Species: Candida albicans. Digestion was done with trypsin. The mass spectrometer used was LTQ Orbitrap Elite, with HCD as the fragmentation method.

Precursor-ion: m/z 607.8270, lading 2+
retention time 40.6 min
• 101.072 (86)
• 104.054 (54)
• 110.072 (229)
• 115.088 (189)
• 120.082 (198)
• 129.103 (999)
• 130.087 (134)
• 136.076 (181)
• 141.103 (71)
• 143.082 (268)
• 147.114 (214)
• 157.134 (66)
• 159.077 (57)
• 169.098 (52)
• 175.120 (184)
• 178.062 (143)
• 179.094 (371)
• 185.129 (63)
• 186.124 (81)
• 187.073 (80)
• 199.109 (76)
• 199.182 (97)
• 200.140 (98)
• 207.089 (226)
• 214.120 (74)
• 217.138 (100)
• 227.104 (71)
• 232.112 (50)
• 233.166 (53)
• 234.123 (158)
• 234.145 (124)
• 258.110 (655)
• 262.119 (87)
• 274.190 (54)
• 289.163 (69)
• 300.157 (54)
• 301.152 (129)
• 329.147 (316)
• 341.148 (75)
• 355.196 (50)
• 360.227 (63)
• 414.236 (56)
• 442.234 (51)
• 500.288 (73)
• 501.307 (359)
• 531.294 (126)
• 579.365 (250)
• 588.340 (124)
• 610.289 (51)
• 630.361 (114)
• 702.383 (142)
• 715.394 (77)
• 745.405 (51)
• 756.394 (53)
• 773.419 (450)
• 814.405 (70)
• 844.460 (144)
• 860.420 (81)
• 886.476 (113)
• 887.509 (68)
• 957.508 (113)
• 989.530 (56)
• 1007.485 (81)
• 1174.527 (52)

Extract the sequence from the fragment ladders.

For the precursor at m/z 607.8270 in charge state 2+, the neutral mass is 1213.639 Da.

Starting from water plus a proton (19.018), the y series reads from the C-terminus:
y1 147.114: +128.096 = K
y2 234.145: +87.031 = S
y ion 501.307: +267.162 = unidentified residues
y ion 588.340: +87.033 = S
y ion 702.383: +114.043 = N
y ion 773.419: +71.036 = A
From the final y ion to the whole peptide (MH+): 441.23 = unidentified residues

The b series goes from the N-terminus, and its starting value is a proton (1.007):
b2 143.082: +142.075 = tentatively A + A
b3 258.110: +115.028 = D
b4 329.147: +71.037 = A
b5 442.234: +113.087 = L/I

Together the steps give (142.075 Da)DALANS(267.162 Da)SK, with each open stretch written as its mass. Leu and Ile weigh the same, so both are written L.

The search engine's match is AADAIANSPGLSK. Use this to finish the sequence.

142.075 Da is AA, whose residues add up to 142.074.
267.162 Da is PGL, whose residues add up to 267.158.
The peptide's calculated mass is 1213.630 Da.

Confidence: very high, 99%
Peak labels: 129.103 = y1-18; 258.110 = b3; 773.419 = y8; 501.307 = y5; 329.147 = b4; 143.082 = b2; 147.114 = y1; 115.088 = a2; 702.383 = y7; 130.087 = y1-17; 301.152 = a4; 234.145 = y2; 588.340 = y6; 414.236 = a5; 300.157 = int DAI; 756.394 = y8-17; 442.234 = b5; 610.289 = b7-17